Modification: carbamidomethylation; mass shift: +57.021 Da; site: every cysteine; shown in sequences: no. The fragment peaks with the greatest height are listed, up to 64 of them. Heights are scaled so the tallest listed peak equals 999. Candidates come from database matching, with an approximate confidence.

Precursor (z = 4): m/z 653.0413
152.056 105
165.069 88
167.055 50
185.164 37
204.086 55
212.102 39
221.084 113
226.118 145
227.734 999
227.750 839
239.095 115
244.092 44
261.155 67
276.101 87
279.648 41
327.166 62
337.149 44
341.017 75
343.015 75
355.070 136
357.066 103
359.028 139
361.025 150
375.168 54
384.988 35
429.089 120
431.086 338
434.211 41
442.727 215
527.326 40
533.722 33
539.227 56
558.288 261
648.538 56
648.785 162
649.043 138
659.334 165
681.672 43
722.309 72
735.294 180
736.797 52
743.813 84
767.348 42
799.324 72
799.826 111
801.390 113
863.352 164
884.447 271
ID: M(+15.99)QVDQEEPHTEEQQPQTPAENK
Match probability: 90%
Theoretical neutral mass: 2608.1347 Da
Bond coverage: 8 of 21
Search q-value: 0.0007
Precursor neutral mass: 2608.136 Da
Annotated peaks: 884.45 y8 | 558.29 y5 | 442.73 y8^2 | 735.29 b12^2 | 659.33 y6 | 863.35 b14^2 | 648.79 precursor-NH3^4 | 799.83 b13^2+i | 276.10 b2 | 722.31 internal-PHTEEQ | 799.32 b13^2 | 261.16 y2 | 327.17 internal-PQT | 648.54 precursor-H2O^4 | 375.17 b3 | 279.65 y5^2 | 434.21 y8-NH3^2 | 212.10 b2-CH4SO

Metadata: Enzymatic digestion was performed using trypsin. MS2 fragmentation method: HCD.